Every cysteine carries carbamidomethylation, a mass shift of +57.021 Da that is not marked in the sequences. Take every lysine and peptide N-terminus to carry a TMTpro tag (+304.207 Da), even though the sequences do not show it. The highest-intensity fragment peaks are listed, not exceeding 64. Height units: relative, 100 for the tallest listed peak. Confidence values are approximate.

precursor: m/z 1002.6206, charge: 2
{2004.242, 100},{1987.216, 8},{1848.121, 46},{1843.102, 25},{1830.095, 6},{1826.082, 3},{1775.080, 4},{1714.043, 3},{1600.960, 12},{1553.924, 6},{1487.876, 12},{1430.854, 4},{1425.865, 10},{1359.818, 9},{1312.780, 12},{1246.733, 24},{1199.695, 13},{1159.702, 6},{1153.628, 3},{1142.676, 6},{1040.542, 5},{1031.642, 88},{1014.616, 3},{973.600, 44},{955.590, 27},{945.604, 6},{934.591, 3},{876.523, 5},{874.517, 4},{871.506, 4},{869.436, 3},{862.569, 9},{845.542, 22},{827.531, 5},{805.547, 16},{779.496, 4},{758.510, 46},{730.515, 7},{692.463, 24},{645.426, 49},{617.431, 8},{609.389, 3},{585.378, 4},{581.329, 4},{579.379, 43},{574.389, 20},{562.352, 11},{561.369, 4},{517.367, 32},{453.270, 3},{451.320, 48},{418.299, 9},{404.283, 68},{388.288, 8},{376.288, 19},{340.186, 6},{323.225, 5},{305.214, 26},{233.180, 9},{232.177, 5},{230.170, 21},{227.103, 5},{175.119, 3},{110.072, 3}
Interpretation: VLGAISQPELIQK
Probability: 0.99
Modifications: only the fixed ones; Chemical formula: C79[13C]14H160N18[15N]4O25; Bonds covered: 12 of 12; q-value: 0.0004; From protein: Aminopeptidase (NPEPPS, A0A9F2KV83); Residues: 738-750; Taxon: Python bivittatus; Residues the ladder does not order: none
Fragment matches: [(227.103, "int. PE"), (305.214, "tag ion"), (340.186, "int. PEL"), (376.288, "a(1)"), (404.283, "b(1)"), (451.320, "y(1)"), (453.270, "int. PELI"), (517.367, "b(2)"), (561.369, "y(2)-H2O"), (562.352, "y(2)-NH3"), (574.389, "b(3)"), (579.379, "y(2)"), (581.329, "int. PELIQ"), (617.431, "a(4)"), (645.426, "b(4)"), (692.463, "y(3)"), (730.515, "a(5)"), (758.510, "b(5)"), (805.547, "y(4)"), (827.531, "b(6)-H2O"), (845.542, "b(6)"), (934.591, "y(5)"), (945.604, "a(7)"), (955.590, "b(7)-H2O"), (973.600, "b(7)"), (1014.616, "y(6)-NH3"), (1031.642, "y(6)"), (1142.676, "y(7)-NH3"), (1159.702, "y(7)"), (1199.695, "b(9)"), (1246.733, "y(8)"), (1312.780, "b(10)"), (1359.818, "y(9)"), (1425.865, "b(11)"), (1430.854, "y(10)"), (1487.876, "y(11)"), (1553.924, "b(12)"), (1600.960, "y(12)"), (2004.242, "precursor")]

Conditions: The sample was obtained from Python bivittatus. Sample conditions: material: heart ventricle tissue; mixed: pooled feeding timepoints (TMT multiplex). Digestion was done with trypsin. The instrument used was Q Exactive HF-X. Note that fragments of known charge are reported as if singly charged.